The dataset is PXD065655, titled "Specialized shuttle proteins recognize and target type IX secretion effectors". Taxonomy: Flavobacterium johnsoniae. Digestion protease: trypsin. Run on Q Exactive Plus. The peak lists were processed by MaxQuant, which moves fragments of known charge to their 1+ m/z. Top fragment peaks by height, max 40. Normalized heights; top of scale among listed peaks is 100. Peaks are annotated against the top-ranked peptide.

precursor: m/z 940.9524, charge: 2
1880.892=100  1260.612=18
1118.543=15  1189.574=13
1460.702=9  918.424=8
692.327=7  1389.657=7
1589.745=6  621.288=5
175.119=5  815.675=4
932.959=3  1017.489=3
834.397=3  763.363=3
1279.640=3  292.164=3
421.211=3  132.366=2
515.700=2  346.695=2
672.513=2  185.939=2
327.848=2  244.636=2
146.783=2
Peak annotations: 175.119 y1 +R | 918.424 y8 | 1017.489 y9 +V | 1118.543 y10 +T | 1189.574 y11 +A | 1260.612 y12 +A | 1389.657 y13 +E | 1460.702 y14 +A | 1589.745 y15 +E | 292.164 b2 +KY | 421.211 b3 +E | 621.288 b5 +AE | 692.327 b6 +A | 763.363 b7 +A | 1880.892 parent
Matches:
1) KYEAEAATVTEAVNGD[Carbamidomethyl]R (prob. 0.40)
2) KYEAEAATVTE[Carbamidomethyl]AVNGDR (prob. 0.30)
3) something else (prob. 0.30)
Observed mass: 1879.890 Da